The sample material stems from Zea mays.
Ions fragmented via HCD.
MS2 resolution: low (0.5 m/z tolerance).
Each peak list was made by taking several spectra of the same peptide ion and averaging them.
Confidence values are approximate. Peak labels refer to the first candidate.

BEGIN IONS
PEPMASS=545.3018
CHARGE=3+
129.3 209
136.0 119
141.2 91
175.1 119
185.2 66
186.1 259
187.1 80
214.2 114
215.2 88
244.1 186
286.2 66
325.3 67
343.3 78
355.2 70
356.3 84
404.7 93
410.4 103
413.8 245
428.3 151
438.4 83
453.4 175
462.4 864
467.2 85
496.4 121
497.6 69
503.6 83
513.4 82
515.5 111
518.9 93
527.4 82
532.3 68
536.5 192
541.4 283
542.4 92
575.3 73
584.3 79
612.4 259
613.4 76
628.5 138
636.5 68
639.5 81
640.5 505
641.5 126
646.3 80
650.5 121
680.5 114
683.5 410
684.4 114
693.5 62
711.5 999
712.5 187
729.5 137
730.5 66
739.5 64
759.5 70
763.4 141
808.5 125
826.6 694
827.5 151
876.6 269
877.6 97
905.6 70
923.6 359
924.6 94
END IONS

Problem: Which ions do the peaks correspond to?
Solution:
244.1,y2
428.3,y4
515.5,y5
628.5,y6
729.5,y7
826.6,y8
413.8,y8^2
923.6,y9
462.4,y9^2
286.2,b2
541.4,b5
640.5,b6
711.5,b7
808.5,b8
905.6,b9
355.2,b3-H2O
693.5,b7-H2O
513.4,a5
612.4,a6
683.5,a7
356.3,b7^2 or b3-NH3
542.4,b5+i
641.5,b6+i
730.5,y7+i
827.5,y8+i
924.6,y9+i

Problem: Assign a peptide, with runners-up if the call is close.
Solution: ERSPAVAPPTLSPSPK (firm, 99%)

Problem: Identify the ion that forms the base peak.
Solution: Peak at m/z 711.5, assigned b7: the first 7 residues (ERSPAVA), charge 1+.

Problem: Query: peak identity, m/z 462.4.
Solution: The ion at m/z 462.4 is y9^2, corresponding to the last 9 residues (PPTLSPSPK), charge 2+.